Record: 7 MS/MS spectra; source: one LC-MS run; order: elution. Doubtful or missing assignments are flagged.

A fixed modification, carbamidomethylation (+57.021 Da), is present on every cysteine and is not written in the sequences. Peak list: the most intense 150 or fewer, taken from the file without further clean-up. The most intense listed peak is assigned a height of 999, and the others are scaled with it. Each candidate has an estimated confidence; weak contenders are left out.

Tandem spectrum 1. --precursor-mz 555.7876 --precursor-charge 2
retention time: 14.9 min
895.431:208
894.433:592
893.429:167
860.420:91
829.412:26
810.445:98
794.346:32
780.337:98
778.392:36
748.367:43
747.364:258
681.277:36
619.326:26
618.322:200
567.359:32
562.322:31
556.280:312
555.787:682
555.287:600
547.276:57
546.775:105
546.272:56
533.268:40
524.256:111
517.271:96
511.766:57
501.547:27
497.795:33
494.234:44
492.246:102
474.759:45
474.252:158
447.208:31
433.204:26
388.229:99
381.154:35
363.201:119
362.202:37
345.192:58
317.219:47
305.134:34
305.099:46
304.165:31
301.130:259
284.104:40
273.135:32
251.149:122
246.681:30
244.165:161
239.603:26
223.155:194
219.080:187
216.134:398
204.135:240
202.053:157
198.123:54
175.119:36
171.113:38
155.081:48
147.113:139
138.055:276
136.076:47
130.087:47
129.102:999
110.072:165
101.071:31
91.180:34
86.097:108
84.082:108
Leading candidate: YHNEHIIGK
Match confidence: 0.95
Molecular formula: C50H75N15O14; Species: Psylliodes chrysocephalus
Assignments: 84.082 imm(K-NH3), 86.097 imm(L/I), 110.072 imm(H), 129.102 y1-H2O, 130.087 y1-NH3, 136.076 imm(Y), 147.113 y1, 204.135 y2, 273.135 a2, 301.130 b2, 317.219 y3, 381.154 HNE internal, 474.252 y8^2, 494.234 NEHI internal, 546.775 precursor-H2O^2, 547.276 precursor-H2O^2 13C, 555.787 precursor^2, 567.359 y5, 681.277 b5, 794.346 b6, 810.445 y7
Probably co-isolated: SKFETEAAAR (2+, m/z 555.28): 175.119 y1, 216.134 b2, 363.201 b3, 388.229 y4, 492.246 b4, 517.271 y5, 618.322 y6, 747.364 y7, 894.433 y8

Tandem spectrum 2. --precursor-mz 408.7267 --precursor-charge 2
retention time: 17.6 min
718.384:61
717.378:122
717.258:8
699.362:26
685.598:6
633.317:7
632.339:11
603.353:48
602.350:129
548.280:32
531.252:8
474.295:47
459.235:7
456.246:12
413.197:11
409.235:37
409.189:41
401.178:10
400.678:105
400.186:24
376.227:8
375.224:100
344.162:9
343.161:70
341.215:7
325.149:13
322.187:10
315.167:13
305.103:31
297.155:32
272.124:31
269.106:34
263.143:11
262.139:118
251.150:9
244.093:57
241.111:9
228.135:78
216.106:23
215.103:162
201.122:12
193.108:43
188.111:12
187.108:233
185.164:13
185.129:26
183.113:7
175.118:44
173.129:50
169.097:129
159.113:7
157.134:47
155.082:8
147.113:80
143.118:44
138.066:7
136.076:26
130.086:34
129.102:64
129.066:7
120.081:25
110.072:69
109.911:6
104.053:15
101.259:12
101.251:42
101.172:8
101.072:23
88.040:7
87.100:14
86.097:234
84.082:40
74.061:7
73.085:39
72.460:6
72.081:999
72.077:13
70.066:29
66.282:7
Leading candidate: VDGAVLDK
Match confidence: 0.99
Molecular formula: C35H61N9O13; Species: Psylliodes chrysocephalus
Assignments: 72.081 imm(V), 73.085 imm(V) 13C, 84.082 imm(K-NH3), 86.097 imm(L/I), 87.100 imm(L/I) 13C, 88.040 imm(D), 101.072 GA-CO internal, 129.066 GA internal, 129.102 y1-H2O, 130.086 y1-NH3, 147.113 y1, 187.108 a2, 188.111 a2 13C, 215.103 b2, 216.106 b2 13C, 228.135 GAV internal, 244.093 DGA internal, 262.139 y2, 263.143 y2 13C, 272.124 b3, 315.167 a4, 325.149 b4-H2O, 343.161 b4, 344.162 b4 13C, 375.224 y3, 376.227 y3 13C, 474.295 y4, 602.350 y6, 603.353 y6 13C, 699.362 y7-H2O, 717.378 y7, 718.384 y7 13C

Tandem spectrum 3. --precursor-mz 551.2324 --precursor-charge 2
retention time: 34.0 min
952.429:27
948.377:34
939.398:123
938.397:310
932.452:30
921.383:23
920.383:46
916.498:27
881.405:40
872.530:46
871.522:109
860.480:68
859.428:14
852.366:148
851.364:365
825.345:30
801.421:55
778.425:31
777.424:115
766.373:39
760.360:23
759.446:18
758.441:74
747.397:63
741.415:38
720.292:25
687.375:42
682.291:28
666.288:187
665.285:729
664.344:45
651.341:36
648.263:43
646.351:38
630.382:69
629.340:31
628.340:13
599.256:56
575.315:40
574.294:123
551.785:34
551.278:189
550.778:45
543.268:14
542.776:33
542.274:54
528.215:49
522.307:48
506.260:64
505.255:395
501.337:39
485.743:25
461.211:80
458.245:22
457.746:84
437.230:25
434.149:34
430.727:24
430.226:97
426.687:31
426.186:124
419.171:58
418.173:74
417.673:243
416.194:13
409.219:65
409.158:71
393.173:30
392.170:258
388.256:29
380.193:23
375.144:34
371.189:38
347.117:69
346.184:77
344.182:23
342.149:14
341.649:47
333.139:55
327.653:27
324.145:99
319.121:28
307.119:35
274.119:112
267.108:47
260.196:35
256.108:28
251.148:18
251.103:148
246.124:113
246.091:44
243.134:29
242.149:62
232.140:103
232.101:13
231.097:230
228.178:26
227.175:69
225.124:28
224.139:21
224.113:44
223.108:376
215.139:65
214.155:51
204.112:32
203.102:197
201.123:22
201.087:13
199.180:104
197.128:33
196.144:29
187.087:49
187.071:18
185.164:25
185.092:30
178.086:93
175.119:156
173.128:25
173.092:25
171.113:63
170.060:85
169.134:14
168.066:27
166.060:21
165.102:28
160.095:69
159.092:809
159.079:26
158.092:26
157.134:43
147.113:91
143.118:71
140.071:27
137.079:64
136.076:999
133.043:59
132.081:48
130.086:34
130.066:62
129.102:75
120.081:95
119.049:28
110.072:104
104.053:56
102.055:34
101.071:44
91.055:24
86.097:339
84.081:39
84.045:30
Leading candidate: YSWCLCGR
Match confidence: 0.99
Molecular formula: C47H68N14O13S2; Species: Psylliodes chrysocephalus
Assignments: 86.097 imm(L/I), 133.043 imm(C(cam)), 136.076 imm(Y), 137.079 imm(Y) 13C, 158.092 y1-NH3, 159.092 imm(W), 160.095 imm(W) 13C, 175.119 y1, 223.108 a2, 224.113 a2 13C, 232.140 y2, 246.124 SW-CO internal, 251.103 b2, 256.108 SW-H2O internal, 274.119 SW internal, 319.121 WC-CO internal, 347.117 WC internal, 375.144 y3-NH3, 392.170 y3, 393.173 y3 13C, 417.673 y6-NH3^2, 418.173 y6-NH3^2 13C, 419.171 b3-H2O, 426.186 y6^2, 426.687 y6^2 13C, 434.149 SWC internal, 505.255 y4, 506.260 y4 13C, 648.263 y5-NH3, 665.285 y5, 666.288 y5 13C, 851.364 y6, 852.366 y6 13C, 920.383 y7-H2O, 921.383 y7-H2O 13C, 938.397 y7, 939.398 y7 13C

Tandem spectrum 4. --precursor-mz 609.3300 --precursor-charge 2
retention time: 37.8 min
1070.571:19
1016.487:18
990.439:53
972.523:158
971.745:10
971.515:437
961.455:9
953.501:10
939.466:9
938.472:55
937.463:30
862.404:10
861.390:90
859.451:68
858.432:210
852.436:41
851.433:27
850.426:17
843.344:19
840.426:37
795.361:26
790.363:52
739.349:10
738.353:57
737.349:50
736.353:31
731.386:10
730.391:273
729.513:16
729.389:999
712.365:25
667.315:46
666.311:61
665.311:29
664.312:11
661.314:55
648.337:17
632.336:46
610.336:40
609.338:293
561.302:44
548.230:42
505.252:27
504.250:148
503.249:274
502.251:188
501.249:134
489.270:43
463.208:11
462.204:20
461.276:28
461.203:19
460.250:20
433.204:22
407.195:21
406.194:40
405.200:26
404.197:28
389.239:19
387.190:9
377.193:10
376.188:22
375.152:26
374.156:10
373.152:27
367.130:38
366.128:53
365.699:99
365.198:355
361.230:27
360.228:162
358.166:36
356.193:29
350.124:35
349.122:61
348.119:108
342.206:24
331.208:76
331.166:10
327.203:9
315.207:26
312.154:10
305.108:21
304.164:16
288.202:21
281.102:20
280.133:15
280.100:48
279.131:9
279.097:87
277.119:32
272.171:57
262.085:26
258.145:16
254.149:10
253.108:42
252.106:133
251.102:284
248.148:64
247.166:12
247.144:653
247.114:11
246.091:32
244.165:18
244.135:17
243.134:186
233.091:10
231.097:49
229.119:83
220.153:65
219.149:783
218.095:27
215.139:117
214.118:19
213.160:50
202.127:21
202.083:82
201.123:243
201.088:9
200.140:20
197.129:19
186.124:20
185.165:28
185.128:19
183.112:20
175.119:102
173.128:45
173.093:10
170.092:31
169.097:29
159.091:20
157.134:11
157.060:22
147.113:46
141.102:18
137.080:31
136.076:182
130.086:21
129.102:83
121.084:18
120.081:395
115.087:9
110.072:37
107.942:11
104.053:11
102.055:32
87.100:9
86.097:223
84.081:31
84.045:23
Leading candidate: FVLEPATEGVR
Match confidence: 0.99
Molecular formula: C55H88N14O17; Species: Psylliodes chrysocephalus
Assignments: 84.045 imm(E-H2O), 86.097 imm(L/I), 87.100 imm(L/I) 13C, 102.055 imm(E), 120.081 imm(F), 121.084 imm(F) 13C, 141.102 PA-CO internal, 169.097 PA internal, 173.093 AT internal, 175.119 y1, 185.165 VL-CO internal, 213.160 VL internal, 215.139 LE-CO internal, 219.149 a2, 220.153 a2 13C, 231.097 TE internal, 243.134 LE internal, 244.135 LE internal 13C, 247.144 b2, 248.148 b2 13C, 331.208 y3, 356.193 y7-H2O^2, 360.228 b3, 361.230 b3 13C, 365.198 y7^2, 365.699 y7^2 13C, 387.190 TEGV internal, 460.250 y4, 461.276 a4, 489.270 b4, 561.302 y5, 632.336 y6, 712.365 y7-NH3, 729.389 y7, 730.391 y7 13C, 840.426 y8-H2O, 858.432 y8, 953.501 y9-H2O, 971.515 y9, 972.523 y9 13C
Probably co-isolated: DLEAELDEER (2+, m/z 609.78): 229.119 b2, 304.164 y2, 433.204 y3, 548.230 y4, 661.314 y5, 790.363 y6, 861.390 y7, 990.439 y8

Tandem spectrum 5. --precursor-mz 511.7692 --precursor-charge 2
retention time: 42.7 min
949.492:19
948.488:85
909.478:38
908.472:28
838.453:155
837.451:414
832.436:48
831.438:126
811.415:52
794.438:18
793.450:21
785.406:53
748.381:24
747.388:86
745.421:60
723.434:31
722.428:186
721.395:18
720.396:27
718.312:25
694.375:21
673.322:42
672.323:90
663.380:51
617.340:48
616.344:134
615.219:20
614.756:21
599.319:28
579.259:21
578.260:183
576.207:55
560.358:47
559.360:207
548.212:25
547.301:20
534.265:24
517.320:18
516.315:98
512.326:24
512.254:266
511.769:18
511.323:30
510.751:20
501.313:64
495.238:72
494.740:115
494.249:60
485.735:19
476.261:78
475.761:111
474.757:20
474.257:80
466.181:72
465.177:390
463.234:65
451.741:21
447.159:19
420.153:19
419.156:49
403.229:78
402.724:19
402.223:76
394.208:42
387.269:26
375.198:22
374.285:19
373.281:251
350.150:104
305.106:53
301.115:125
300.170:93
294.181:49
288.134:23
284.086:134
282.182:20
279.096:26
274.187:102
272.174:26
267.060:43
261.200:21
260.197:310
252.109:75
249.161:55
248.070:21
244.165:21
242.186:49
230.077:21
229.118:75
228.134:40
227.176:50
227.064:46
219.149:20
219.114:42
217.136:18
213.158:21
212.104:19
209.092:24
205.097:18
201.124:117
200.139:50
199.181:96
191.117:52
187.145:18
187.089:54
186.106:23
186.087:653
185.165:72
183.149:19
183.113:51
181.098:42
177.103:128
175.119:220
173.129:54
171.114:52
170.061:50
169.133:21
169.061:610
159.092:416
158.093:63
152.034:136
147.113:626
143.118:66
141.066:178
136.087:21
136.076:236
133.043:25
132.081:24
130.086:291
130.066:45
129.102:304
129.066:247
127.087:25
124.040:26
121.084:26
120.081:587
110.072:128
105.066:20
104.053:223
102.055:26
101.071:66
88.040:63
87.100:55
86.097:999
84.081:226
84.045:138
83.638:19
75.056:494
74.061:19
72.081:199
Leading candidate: GQDYWLIK
Match confidence: 0.99
Molecular formula: C49H71N11O13; Species: Psylliodes chrysocephalus
Assignments: 84.045 imm(Q-NH3), 84.081 imm(K-NH3), 86.097 imm(L/I), 87.100 imm(L/I) 13C, 88.040 imm(D), 101.071 imm(Q), 129.102 y1-H2O, 130.086 y1-NH3, 136.076 imm(Y), 147.113 y1, 158.093 a2, 159.092 imm(W), 169.061 b2-NH3, 186.087 b2, 187.089 b2 13C, 199.181 LI-CO internal, 227.176 LI internal, 242.186 y2-H2O, 260.197 y2, 261.200 y2 13C, 272.174 WL-CO internal, 279.096 DY internal, 284.086 b3-NH3, 300.170 WL internal, 301.115 b3, 350.150 YW internal, 373.281 y3, 374.285 y3 13C, 463.234 YWL internal, 465.177 DYW internal, 466.181 DYW internal 13C, 474.257 y7-H2O^2, 474.757 y7-H2O^2 13C, 511.769 precursor^2, 559.360 y4, 560.358 y4 13C, 578.260 DYWL internal, 579.259 DYWL internal 13C, 722.428 y5, 723.434 y5 13C, 837.451 y6, 838.453 y6 13C, 948.488 y7-NH3, 949.492 y7-NH3 13C

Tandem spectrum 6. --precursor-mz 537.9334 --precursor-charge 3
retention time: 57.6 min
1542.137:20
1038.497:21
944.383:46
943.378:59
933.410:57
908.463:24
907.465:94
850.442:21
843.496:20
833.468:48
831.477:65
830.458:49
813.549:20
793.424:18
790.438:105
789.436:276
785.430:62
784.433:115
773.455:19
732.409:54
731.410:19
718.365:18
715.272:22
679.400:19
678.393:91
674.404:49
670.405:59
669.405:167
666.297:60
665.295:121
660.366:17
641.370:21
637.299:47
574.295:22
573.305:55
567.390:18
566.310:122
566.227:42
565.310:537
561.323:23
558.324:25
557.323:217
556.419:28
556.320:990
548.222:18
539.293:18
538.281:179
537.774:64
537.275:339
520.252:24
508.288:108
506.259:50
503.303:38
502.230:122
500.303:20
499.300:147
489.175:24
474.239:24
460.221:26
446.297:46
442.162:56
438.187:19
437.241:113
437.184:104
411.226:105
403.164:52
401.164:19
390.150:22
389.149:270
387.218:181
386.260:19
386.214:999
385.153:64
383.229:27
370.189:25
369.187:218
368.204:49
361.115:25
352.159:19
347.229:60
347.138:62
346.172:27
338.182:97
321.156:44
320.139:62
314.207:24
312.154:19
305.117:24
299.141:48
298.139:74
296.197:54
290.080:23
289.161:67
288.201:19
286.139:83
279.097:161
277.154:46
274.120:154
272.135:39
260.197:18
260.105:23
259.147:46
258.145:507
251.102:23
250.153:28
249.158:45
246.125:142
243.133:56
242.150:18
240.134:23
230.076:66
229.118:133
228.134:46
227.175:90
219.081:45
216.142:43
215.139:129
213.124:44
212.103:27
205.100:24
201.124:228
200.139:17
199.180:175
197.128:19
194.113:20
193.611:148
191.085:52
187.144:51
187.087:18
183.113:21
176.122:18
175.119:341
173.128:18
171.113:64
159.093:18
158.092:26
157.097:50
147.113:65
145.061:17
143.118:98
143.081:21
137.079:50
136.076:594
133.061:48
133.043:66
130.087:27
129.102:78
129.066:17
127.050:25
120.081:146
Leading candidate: VECLYYDLGLPNR
Match confidence: 0.99
Molecular formula: C72H110N18O22S; Species: Psylliodes chrysocephalus
Assignments: 133.043 imm(C(cam)), 136.076 imm(Y), 137.079 imm(Y) 13C, 143.118 LG-CO internal, 158.092 y1-NH3, 171.113 LG internal, 175.119 y1, 176.122 y1 13C, 193.611 y3^2, 194.113 y3^2 13C, 201.124 a2, 212.103 PN internal, 229.118 b2, 246.125 CL-CO internal, 249.158 LY-CO internal, 250.153 y4^2, 251.102 YD-CO internal, 272.135 y2-NH3, 274.120 CL internal, 277.154 LY internal, 279.097 YD internal, 286.139 DLG internal, 289.161 y2, 290.080 EC internal, 368.204 y3-H2O, 369.187 y3-NH3, 370.189 y3-NH3 13C, 385.153 ECL-H2O internal, 386.214 y3, 387.218 y3 13C, 389.149 b3, 390.150 b3 13C, 403.164 ECL internal, 437.184 CLY internal, 438.187 CLY internal 13C, 442.162 YYD internal, 474.239 a4, 499.300 y4, 500.303 y4 13C, 502.230 b4, 556.320 y5, 557.323 y5 13C, 558.324 y5 13C2, 566.227 ECLY internal, 637.299 a5, 665.295 b5, 666.297 b5 13C, 669.405 y6, 670.405 y6 13C, 784.433 y7, 785.430 y7 13C, 943.378 b7, 944.383 b7 13C
Probably co-isolated: IISMQMGGDLGAVYR (3+, m/z 537.61): 227.175 b2, 314.207 b3, 338.182 y2, 508.288 y4, 565.310 y5, 573.305 b5, 678.393 y6, 793.424 y7, 850.442 y8, 907.465 y9, 933.410 b9, 1038.497 y10

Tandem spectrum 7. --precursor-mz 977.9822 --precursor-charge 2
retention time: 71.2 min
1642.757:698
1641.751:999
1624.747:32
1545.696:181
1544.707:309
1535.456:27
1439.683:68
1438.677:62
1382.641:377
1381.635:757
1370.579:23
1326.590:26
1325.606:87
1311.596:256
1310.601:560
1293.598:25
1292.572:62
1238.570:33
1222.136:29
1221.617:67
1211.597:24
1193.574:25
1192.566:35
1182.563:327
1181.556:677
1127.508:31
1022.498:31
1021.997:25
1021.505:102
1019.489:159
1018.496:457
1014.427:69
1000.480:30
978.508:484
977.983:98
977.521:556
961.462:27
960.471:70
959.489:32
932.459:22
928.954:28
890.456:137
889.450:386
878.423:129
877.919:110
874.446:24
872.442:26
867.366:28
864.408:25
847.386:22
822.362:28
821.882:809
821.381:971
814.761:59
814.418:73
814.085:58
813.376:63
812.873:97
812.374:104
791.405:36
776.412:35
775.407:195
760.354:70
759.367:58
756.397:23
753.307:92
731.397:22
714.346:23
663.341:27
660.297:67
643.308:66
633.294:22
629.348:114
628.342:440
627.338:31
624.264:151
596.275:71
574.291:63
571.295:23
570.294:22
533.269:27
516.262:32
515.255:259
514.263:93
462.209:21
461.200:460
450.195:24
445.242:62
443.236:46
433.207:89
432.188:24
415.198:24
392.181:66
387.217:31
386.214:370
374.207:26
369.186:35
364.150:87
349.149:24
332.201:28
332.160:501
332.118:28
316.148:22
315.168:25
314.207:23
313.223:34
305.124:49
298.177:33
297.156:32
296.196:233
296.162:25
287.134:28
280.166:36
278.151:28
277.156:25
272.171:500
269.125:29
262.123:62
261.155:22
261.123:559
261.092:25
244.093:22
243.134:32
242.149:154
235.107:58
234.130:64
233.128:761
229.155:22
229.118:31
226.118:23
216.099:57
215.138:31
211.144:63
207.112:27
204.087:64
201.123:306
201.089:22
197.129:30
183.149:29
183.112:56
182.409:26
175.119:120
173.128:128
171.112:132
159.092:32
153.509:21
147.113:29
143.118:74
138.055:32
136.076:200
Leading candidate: unidentified

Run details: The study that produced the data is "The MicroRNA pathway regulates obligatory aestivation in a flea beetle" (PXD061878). Sample: Psylliodes chrysocephalus. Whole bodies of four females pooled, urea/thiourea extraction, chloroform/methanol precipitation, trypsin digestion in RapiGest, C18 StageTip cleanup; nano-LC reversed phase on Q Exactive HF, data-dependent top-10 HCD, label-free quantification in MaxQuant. Experimental condition: material: whole body, adult females (pool of 4). Protein digestion was performed with trypsin. Dissociation method: HCD.